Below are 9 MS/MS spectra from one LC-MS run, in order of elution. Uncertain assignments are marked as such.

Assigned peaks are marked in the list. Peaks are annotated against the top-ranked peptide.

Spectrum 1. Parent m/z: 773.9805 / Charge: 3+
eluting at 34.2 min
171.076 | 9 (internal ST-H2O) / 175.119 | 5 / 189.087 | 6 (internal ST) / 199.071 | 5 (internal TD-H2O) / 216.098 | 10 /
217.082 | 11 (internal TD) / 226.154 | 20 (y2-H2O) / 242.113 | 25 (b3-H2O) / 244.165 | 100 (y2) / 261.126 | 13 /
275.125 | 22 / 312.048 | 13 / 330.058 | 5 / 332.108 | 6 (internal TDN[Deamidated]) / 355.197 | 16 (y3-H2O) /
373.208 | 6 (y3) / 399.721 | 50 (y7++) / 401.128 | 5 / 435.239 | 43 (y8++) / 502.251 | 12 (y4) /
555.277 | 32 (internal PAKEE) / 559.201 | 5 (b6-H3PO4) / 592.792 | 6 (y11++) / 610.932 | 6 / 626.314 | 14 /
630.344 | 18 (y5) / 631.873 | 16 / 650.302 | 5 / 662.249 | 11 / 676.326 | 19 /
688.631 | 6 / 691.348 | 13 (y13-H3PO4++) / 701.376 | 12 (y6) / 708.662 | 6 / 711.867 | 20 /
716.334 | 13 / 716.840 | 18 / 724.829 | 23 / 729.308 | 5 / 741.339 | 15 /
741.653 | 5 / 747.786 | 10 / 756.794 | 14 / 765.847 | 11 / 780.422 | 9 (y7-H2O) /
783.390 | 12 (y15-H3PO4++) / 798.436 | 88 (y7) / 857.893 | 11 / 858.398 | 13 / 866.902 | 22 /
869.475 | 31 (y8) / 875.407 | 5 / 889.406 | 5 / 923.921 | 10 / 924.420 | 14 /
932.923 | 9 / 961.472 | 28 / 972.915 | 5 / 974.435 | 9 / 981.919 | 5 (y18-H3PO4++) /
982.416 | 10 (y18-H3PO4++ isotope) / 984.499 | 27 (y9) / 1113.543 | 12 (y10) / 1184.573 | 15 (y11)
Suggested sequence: ASTDN[Deamidated]S[Phospho]PSS[Phospho]KAEDAPAKEEPK
P(correct): 85%
Runners-up: none
Order not shown by the fragments: A1-K10, P20-K21

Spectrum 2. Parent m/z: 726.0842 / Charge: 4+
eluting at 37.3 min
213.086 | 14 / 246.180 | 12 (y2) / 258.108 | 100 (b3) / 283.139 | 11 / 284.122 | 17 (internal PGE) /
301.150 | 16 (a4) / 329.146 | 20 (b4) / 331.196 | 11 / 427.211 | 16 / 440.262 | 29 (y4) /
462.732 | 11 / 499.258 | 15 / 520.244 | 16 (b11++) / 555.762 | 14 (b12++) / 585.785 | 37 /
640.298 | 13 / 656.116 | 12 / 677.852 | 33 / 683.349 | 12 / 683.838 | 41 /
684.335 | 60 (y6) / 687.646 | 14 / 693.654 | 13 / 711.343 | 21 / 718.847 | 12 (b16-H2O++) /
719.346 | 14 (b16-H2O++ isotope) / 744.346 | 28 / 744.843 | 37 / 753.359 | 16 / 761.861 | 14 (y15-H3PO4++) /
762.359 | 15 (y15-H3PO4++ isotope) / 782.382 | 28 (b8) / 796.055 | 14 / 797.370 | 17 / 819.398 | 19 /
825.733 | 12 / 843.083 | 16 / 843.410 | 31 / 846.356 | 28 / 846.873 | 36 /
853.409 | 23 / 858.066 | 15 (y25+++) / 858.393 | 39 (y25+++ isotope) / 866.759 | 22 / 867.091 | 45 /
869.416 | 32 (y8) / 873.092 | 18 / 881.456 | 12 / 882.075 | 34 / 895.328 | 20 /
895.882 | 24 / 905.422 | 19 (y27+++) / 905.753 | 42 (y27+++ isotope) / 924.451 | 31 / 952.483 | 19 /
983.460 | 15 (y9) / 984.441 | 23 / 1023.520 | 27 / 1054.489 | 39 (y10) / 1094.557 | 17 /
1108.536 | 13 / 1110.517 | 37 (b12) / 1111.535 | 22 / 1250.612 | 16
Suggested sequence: GEAAAERPGEAAVASSPS[Phospho]KANGQEN[Deamidated]GHVK picked at isotope +1
P(correct): 65%
Runners-up: GEAAAERPGEAAVASSPS[Phospho]KAN[Deamidated]GQENGHVK picked at isotope +1 15%; GEAAAERPGEAAVASSPS[Phospho]KANGQ[Deamidated]ENGHVK picked at isotope +1 10%

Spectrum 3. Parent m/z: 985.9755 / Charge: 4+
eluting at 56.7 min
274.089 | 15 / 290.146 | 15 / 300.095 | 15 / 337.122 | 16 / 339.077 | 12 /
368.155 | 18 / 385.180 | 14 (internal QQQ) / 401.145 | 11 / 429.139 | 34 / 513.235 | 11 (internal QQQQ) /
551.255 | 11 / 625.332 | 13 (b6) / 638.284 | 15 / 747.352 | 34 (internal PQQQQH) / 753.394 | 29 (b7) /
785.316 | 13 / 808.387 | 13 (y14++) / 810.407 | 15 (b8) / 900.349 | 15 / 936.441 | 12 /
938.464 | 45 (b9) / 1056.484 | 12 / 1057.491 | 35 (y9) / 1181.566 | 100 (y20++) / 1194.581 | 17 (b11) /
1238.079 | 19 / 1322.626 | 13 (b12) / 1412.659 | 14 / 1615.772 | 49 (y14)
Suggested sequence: IPQGTQQGQQQQQQPQQQQHPPQHVMQYTNTATK picked at isotope +1
P(correct): 70%
Runners-up: IPQGTQQGQQQQQQ[Deamidated]PQQQQHPPQHVMQYTNTATK 5%
Either deamidation, or the instrument picked a heavier isotope.

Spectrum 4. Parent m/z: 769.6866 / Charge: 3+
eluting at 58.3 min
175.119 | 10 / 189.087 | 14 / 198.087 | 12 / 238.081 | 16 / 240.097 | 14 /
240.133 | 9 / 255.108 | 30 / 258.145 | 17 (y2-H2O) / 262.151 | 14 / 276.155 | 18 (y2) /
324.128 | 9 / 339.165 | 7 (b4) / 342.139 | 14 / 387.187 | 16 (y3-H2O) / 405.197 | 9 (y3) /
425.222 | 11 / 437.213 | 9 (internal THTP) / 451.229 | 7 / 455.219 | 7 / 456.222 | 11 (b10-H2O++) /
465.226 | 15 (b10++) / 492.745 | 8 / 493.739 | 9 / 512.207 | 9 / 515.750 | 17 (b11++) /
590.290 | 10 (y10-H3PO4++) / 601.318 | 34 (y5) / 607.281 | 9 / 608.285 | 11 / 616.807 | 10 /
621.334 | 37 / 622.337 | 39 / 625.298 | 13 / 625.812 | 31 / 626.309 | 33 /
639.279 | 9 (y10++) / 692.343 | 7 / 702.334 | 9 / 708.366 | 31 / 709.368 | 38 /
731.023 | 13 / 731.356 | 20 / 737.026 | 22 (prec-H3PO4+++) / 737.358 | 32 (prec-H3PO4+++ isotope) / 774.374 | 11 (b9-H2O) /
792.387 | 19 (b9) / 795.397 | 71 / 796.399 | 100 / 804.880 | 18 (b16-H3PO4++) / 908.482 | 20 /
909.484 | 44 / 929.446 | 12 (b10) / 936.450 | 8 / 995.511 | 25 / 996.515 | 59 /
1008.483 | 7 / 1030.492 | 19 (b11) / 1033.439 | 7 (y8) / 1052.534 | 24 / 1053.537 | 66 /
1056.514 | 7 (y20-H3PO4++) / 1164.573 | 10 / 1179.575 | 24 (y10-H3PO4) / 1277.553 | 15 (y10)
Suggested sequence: PPSGPPSATHTPFHQS[Phospho]PVEEK
P(correct): 99%
Runners-up: none
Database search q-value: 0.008
Peptide ends: one end was not made by the enzyme
Order not shown by the fragments: P1-G4, P5-T9, P12-F13, H14-S16, P17-V18, E20-K21

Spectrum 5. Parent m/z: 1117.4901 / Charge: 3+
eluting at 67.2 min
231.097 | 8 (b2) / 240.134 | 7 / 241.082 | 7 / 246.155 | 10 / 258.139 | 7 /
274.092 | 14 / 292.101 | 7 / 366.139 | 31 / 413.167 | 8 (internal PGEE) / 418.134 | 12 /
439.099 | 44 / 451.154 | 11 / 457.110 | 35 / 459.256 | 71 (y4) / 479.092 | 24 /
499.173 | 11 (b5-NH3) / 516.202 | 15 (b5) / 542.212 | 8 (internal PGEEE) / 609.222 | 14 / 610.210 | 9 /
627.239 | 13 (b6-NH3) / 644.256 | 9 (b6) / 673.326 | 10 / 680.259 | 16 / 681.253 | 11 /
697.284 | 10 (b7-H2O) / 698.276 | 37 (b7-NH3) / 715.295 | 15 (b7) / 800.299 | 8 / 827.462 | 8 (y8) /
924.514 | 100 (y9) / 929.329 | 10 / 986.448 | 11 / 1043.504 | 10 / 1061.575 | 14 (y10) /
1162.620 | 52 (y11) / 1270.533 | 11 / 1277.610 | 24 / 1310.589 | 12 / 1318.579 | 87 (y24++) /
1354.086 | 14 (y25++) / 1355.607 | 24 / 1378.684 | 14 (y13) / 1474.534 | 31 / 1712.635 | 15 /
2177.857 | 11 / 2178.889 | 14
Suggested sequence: TEGNNQAPGEEEEEEEEATN[Deamidated]THPPASLPSQK
P(correct): 85%
Runners-up: none
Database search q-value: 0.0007
Order not shown by the fragments: T1-E2, G3-N5, P8-A18, T19-N20, P24-L27, P28-K31

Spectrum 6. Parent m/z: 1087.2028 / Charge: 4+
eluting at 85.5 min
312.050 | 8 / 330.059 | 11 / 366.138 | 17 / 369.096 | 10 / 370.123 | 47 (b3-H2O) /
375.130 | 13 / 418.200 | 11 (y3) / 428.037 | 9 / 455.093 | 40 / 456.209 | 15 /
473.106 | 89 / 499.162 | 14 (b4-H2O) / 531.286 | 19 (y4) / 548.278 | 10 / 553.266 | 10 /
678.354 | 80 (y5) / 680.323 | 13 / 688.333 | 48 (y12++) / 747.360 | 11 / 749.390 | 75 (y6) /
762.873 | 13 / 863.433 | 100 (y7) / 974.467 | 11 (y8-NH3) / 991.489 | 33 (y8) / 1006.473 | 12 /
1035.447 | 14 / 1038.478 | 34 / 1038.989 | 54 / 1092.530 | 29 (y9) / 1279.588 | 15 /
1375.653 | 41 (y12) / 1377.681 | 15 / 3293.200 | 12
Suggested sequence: EEEEGENYQKGEQGEDGS[Phospho]EEKHLEEPGETQNAFLNER picked at isotope +1
P(correct): 40%
Runners-up: EEEEGENY[Phospho]QKGEQGEDGSEEKHLEEPGETQNAFLNER picked at isotope +1 15%
Positional isomers that this scan does not fully resolve.

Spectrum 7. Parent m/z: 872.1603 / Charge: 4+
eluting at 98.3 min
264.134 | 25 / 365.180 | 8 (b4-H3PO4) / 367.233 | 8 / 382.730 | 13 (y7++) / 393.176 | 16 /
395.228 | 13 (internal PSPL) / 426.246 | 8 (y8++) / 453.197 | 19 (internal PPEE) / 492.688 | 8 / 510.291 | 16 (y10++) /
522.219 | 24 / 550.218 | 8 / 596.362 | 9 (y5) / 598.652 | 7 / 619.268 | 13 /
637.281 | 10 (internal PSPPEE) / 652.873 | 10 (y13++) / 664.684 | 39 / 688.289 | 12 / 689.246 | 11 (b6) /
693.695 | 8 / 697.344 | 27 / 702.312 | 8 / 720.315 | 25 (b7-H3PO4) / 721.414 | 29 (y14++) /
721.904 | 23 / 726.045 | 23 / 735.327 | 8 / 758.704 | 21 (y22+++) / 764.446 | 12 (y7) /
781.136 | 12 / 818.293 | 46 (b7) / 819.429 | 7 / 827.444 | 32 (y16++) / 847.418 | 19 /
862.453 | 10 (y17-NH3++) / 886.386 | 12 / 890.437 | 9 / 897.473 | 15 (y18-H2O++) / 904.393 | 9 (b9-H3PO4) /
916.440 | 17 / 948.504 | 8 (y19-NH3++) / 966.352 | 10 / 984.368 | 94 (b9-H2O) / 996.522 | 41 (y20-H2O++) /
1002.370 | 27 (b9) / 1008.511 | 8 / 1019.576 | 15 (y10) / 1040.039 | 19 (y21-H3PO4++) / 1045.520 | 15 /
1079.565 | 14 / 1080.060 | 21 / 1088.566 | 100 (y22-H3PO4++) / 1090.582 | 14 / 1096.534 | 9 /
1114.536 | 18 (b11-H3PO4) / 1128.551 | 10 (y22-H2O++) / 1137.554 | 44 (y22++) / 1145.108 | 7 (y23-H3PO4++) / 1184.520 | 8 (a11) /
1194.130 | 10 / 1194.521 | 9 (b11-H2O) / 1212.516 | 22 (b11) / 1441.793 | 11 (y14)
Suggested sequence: T[Phospho]PSPPEEPSPLPS[Phospho]PTASPN[Deamidated]HTLAPASPAPARPR
P(correct): 90%
Runners-up: none
Order not shown by the fragments: T1-E6, P8-S9, P10-L11, P12-S17, P18-N19, T21-A23, P24-A25, P27-A28, P29-R33

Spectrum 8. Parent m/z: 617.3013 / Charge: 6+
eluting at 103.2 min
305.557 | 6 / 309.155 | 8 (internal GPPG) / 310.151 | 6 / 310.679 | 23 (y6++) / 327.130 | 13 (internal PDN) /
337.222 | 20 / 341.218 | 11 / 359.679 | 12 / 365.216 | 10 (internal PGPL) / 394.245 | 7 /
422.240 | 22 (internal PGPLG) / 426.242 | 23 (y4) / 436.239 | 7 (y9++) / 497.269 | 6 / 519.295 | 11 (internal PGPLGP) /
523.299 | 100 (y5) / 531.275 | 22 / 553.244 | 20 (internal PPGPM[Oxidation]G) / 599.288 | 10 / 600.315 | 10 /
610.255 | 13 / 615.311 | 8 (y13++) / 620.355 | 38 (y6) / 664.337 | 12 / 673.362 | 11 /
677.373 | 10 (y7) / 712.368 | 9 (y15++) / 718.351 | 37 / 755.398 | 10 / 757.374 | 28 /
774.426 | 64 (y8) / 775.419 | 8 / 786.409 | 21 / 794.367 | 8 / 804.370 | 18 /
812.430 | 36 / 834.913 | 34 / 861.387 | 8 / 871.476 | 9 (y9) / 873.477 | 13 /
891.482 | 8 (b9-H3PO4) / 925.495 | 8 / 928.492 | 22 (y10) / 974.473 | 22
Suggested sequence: EKVVS[Phospho]PPATPDNPADSPAPGPLGPPGPM[Oxidation]GPPGPPGPPR picked at isotope +1
P(correct): 30%
Runners-up: EKVVS[Phospho]PPATPDNPADSPAPGPLGPP[Oxidation]GPMGPPGPPGPPR picked at isotope +1 25%; EKVVS[Phospho]PPATPDNPADSPAP[Oxidation]GPLGPPGPMGPPGPPGPPR picked at isotope +1 10%; EKVVSPPAT[Phospho]PDNPADSPAPGPLGPPGPM[Oxidation]GPPGPPGPPR picked at isotope +1 5%
Positional isomers that this scan does not fully resolve.

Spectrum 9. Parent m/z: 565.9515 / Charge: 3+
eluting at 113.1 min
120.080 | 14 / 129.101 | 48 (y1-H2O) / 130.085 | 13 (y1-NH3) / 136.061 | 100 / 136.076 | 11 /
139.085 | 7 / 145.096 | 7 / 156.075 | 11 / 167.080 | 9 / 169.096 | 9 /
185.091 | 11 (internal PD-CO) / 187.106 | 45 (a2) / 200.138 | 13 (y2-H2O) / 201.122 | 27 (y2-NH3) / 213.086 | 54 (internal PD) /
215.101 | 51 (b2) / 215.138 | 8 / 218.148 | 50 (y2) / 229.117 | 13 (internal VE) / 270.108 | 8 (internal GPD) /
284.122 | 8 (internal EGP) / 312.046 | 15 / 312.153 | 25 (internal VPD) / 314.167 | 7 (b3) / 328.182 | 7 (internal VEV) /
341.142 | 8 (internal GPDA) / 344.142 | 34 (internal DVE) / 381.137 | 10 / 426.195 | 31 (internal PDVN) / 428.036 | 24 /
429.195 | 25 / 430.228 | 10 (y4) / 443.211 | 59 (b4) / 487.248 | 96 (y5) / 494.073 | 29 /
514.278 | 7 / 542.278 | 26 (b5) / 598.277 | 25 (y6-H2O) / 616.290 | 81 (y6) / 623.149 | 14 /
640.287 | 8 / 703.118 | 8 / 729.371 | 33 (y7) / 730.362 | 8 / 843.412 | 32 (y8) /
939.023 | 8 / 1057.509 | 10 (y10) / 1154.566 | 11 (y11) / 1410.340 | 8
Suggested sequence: VDVEVPDVNIEGPDAK
P(correct): 85%
Runners-up: none
Order not shown by the fragments: V1-D2, D7-V8, P13-D14, A15-K16

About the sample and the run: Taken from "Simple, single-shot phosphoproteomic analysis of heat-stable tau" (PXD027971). Organisms in this study: Macaca mulatta and Rattus norvegicus. Sample details: material: dorsolateral prefrontal cortex; time: 7 years of age; age group: young; extract: heat-stable fraction, TiO2 phosphopeptide enrichment. Protease used: trypsin. What were the spectra measured on? Q Exactive.